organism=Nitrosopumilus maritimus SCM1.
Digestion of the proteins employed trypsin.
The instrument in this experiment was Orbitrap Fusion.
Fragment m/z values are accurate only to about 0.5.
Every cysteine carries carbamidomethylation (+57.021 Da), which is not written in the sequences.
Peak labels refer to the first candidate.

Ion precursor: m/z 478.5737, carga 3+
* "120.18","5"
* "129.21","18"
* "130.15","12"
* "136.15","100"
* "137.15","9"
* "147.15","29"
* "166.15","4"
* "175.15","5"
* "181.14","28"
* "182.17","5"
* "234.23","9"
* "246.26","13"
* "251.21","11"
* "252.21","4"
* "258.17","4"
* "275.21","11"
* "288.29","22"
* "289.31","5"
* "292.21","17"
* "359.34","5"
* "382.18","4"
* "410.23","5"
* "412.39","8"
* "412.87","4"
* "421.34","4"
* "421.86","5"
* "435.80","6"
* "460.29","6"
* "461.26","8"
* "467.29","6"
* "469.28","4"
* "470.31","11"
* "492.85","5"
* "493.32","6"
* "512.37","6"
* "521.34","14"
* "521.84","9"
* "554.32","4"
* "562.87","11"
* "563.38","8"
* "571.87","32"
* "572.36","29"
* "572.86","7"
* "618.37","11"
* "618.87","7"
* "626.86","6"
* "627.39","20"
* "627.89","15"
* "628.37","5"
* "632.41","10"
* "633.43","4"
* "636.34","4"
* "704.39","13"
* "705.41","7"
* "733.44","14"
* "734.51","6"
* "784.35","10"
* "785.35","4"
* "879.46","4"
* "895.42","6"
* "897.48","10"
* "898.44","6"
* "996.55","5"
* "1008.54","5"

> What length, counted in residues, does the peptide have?
It contains 14 residues.

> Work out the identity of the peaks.
y1 (147.15) | y2 (246.26) | y3 (359.34) | y5^2 (288.29) | y6 (632.41) | y7 (733.44) | y8^2 (435.80) | y10^2 (492.85) | y11^2 (521.34) | y12^2 (571.87) | b2 (292.21) | y1-H2O (129.21) | y4-H2O (470.31) | y12-H2O^2 (562.87) | y13-H2O^2 (626.86) | b2-NH3 (275.21) | b8-H2O (784.35) | imm(Y) (136.15) | y6 iso1 (633.43) | y7 iso1 (734.51)

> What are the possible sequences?
YQTGGGHTGSEIVK (very strong)